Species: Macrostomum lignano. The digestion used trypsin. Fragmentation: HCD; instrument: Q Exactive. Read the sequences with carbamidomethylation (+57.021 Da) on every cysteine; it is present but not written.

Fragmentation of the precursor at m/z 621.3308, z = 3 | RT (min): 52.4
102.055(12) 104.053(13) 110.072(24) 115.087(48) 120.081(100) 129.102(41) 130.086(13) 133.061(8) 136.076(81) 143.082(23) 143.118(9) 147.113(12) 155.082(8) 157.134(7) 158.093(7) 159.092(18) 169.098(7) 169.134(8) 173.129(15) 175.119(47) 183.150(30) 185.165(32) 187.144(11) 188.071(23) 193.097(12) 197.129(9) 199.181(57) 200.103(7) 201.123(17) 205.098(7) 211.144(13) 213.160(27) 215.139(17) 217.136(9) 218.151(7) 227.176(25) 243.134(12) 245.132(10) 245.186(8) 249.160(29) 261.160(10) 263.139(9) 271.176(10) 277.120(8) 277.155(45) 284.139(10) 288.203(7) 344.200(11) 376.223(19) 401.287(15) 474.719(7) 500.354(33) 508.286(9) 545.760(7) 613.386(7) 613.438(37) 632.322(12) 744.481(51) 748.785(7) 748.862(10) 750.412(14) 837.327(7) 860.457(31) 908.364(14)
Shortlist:
1) AAGYCDRNPLMLVILR	confident
Modifications: only the fixed ones
Formula: C81H136N24O22S2
Calculated monoisotopic mass: 1860.9702 Da
Precursor mass error: +0.2 ppm
Explained intensity: 36%
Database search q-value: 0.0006
Measured neutral mass: 1860.971 Da
Fragment ions:
- 104.053: imm M
- 115.087: a2
- 136.076: imm Y
- 143.082: b2
- 158.093: y1-NH3
- 175.119: y1
- 200.103: b3
- 271.176: y2-NH3
- 288.203: y2
- 344.200: int MLV
- 401.287: y3
- 500.354: y4
- 613.438: y5
- 744.481: y6
- 750.412: y12++
- 860.457: y14++
- 908.364: b8